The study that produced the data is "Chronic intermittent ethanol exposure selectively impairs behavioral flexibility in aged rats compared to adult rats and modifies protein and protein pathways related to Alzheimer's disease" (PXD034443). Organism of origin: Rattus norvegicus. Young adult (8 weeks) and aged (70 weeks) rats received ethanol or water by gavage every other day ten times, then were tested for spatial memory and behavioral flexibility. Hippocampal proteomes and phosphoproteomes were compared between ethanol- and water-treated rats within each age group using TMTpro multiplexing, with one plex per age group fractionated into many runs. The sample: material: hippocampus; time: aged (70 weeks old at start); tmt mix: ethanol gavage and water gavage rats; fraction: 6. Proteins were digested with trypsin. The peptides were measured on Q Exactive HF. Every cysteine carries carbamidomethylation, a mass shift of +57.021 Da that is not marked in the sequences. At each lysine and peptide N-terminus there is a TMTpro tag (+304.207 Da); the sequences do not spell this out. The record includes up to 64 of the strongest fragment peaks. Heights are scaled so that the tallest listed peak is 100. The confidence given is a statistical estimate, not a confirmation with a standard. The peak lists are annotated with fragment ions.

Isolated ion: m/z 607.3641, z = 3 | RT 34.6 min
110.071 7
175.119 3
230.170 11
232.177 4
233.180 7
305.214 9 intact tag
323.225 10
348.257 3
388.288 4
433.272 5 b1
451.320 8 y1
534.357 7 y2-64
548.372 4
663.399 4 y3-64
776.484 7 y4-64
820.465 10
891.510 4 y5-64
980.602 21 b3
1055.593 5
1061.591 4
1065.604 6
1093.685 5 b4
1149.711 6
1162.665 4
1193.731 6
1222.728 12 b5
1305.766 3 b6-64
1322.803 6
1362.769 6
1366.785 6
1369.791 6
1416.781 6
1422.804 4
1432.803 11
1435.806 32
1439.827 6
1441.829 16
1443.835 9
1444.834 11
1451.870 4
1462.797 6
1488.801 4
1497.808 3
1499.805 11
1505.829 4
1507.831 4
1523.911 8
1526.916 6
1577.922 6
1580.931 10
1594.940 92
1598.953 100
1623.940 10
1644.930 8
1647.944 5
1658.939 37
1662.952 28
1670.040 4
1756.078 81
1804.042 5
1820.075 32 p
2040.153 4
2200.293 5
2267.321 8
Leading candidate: QKDLEM[Oxidation]K - very likely, 90%
Modifications: oxidation on M6
Calculated monoisotopic mass: 1819.0695 Da
Precursor mass error: +0.5 ppm
Matched intensity: 15%
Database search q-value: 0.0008
Measured neutral mass: 1819.070 Da
Residues whose order the peaks leave open: K2-D3